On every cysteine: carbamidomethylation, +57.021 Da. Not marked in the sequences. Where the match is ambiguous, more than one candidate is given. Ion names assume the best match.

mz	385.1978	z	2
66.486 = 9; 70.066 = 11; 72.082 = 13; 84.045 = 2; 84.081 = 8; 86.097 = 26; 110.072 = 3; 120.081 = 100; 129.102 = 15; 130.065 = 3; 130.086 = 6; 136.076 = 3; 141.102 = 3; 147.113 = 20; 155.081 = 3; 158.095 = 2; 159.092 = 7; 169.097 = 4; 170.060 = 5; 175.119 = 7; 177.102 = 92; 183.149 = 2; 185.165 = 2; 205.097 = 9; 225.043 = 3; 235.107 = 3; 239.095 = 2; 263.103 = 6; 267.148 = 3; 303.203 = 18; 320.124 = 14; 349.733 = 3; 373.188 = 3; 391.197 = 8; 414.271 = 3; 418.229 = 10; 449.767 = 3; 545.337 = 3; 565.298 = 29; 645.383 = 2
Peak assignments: imm(V) at 72.082, imm(K-NH3) at 84.081, imm(F) at 120.081, y1-H2O at 129.102, y1-NH3 at 130.086, y1 at 147.113, a2 at 177.102, b2 at 205.097, internal-FD-CO at 235.107, internal-FD at 263.103, y3 at 303.203, internal-FDG at 320.124, y4 at 418.229, y5 at 565.298
Assignment: GFFDGVK
Confidence: 98%
Other possibilities: none in contention
Chemical formula: C37H52N8O10; Calculated monoisotopic mass: 768.3806 Da; Bond coverage: 4 of 6; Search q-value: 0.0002; Protein match: Uncharacterized protein (MXAN_2433, Q1D9M0); Protein's organism: Myxococcus xanthus; Neutral mass: 768.381 Da; Order not shown by the fragments: G1-F2, G5-V6

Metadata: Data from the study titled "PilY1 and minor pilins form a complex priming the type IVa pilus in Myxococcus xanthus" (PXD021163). Sample: Myxococcus xanthus DK 1622. The sample: strain: DK1622 derivative. The peptides result from digestion with trypsin. Instrument: Q Exactive.